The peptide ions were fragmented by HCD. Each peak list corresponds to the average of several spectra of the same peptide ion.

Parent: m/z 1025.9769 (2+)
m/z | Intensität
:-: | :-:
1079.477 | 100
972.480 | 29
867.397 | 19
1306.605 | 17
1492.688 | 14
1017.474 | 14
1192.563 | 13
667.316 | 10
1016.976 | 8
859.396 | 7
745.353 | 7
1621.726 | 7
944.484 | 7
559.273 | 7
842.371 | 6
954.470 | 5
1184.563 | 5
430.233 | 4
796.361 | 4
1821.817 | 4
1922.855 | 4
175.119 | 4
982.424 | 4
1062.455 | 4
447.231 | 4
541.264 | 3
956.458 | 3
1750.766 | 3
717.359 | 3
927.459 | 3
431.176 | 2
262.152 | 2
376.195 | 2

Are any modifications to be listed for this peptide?
Negative.

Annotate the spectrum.
y1 175.119, y2 262.152, y3 376.195, b4 430.233, int TAEE 431.176, y4 447.231, b5-H2O 541.264, b5 559.273, y6 667.316, a6 717.359, b6 745.353, y7 796.361, b7-NH3 842.371, b7 859.396, y8 867.397, a8 944.484, b8-H2O 954.470, b8 972.480, y9 982.424, p-H2O(2+) 1016.976, p-NH3(2+) 1017.474, y10-NH3 1062.455, y10 1079.477, b10 1184.563, y11 1192.563, y12 1306.605, y13 1492.688, y14 1621.726, y15 1750.766, y16 1821.817, y17 1922.855

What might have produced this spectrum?
KTAEEWNIPDAEGYANSR [99%]